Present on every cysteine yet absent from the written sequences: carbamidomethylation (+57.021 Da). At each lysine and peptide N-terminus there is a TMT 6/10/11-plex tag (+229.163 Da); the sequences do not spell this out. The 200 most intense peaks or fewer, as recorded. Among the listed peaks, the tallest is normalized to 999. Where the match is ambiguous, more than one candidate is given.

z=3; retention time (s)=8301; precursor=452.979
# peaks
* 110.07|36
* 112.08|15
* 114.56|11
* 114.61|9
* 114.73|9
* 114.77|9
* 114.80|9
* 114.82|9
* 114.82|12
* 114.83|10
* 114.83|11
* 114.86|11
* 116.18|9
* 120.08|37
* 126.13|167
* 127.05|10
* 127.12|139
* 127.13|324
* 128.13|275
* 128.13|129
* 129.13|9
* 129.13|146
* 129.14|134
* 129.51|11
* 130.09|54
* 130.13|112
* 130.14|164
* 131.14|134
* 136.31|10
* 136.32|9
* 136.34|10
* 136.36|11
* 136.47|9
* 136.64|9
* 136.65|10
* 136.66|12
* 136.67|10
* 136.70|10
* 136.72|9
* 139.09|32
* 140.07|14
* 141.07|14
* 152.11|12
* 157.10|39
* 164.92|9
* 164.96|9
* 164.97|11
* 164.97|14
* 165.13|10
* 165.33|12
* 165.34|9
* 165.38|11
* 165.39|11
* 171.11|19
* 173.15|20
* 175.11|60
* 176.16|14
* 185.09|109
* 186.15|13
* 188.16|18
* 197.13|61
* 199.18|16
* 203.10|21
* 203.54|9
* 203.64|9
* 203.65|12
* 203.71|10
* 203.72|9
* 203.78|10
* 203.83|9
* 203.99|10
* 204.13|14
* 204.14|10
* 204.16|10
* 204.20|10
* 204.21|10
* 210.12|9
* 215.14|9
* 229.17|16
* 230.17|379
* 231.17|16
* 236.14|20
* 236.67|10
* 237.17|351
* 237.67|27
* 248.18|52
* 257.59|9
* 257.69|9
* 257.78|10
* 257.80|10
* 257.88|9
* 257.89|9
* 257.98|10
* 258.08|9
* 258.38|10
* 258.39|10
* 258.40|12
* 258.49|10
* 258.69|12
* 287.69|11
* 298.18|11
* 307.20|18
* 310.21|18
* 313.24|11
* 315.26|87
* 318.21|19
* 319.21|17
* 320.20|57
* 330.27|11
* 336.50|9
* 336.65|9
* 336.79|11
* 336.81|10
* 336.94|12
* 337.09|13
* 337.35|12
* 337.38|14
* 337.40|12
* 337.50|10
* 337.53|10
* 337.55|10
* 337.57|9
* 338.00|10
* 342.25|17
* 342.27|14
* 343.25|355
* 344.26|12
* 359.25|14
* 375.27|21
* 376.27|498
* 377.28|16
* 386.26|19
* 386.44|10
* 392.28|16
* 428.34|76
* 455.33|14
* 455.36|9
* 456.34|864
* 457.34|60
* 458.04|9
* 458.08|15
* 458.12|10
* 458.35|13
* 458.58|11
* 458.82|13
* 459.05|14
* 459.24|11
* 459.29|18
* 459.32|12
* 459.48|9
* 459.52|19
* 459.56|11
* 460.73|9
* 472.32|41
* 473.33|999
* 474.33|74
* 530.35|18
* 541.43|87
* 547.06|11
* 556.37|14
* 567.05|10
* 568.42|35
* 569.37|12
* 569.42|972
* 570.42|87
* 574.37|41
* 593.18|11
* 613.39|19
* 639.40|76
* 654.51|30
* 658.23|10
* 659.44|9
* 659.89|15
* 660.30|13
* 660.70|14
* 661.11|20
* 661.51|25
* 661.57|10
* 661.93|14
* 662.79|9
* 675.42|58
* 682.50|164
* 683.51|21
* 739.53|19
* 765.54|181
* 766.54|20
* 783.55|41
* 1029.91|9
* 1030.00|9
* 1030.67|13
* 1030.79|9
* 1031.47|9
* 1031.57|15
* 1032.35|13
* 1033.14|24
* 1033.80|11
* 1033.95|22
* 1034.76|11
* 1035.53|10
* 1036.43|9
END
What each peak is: 376.27 y1 +K, 473.33 y2 +P, 237.17 y2(2+), 574.37 y3 +T, 287.69 y3(2+), 675.42 y4 +T, 343.25 b1 +L, 456.34 b2 +L, 569.42 b3 +L, 682.50 b4 +I, 783.55 b5 +T, 359.25 y1-17, 556.37 y3-18, 765.54 b5-18, 315.26 a1, 428.34 a2, 541.43 a3, 654.51 a4, 175.11 internal-TT-28, 185.09 internal-TT-18, 197.13 internal-IT-18, 203.10 internal-TT, 215.14 internal-IT, 230.17 tag ion, 126.13 reporter ion, 127.12 reporter ion, 127.13 reporter ion, 128.13 reporter ion, 128.13 reporter ion, 129.13 reporter ion, 129.13 reporter ion, 129.14 reporter ion, 130.13 reporter ion, 130.14 reporter ion, 131.14 reporter ion, 231.17 tag ion iso1, 237.67 y2(2+) iso1, 344.26 b1 iso1, 377.28 y1 iso1, 457.34 b2 iso1, 474.33 y2 iso1, 570.42 b3 iso1, 683.51 b4 iso1, 766.54 b5-18 iso1
Best match: LLLITTPK
Probability correct: 99%
Modifications: only the fixed ones
Formula: C59[13C]8H119N11[15N]2O15
Cleavages seen: 7 of 7
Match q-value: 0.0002
Source protein: Coiled-coil domain-containing protein 80 (Ccdc80, Q8R2G6)
Location: 624-631
Protein's organism: Mus musculus

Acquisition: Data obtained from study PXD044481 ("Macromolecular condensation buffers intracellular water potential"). Species sampled: Mus musculus. Sample details: material: primary lung fibroblasts; tmt channels: control, hypoosmotic, hyperosmotic, low temperature, high temperature (duplicates) mixed in one run. The proteins were cleaved with trypsin. Instrument and fragmentation method: Q Exactive, HCD.